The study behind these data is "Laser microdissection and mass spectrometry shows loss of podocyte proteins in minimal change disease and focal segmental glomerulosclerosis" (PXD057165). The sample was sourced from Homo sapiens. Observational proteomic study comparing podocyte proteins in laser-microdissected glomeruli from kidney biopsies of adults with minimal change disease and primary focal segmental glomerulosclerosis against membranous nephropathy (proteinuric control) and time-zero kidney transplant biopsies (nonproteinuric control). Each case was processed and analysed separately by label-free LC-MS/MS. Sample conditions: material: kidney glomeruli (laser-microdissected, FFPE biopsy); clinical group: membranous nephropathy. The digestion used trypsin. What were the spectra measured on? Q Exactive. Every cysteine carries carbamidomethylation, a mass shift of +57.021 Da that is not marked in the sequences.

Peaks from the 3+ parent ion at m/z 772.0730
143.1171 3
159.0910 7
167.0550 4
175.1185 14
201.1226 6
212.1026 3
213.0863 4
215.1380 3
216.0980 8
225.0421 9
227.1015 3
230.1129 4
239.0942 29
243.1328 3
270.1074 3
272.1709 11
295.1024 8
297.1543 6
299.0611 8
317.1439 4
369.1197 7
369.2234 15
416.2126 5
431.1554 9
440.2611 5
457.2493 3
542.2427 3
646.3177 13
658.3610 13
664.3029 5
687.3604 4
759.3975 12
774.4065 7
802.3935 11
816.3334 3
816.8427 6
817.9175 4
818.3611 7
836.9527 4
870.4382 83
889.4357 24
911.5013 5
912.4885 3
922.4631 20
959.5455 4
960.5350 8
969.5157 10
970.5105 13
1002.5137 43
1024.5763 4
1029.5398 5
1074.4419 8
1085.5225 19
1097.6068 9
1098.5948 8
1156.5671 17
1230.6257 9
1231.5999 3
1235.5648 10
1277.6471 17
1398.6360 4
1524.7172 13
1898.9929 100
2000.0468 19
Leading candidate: VSQTPESLDFLKVPDQGAAGVR [very likely, 90%]
Mods: none | Elemental formula: C101H164N28O34 | Mass error: +0.3 ppm | Explained intensity: 37% | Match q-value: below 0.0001
Assigned peaks:
175.1185,y1 +R
658.3610,y7
870.4382,y9 +PD
969.5157,y10 +V
1097.6068,y11 +K
836.9527,y16 2+
1898.9929,y18 +PE
2000.0468,y19 +T
416.2126,b4
297.1543,b3-H2O
317.1439,internal SQT
542.2427,internal PESLD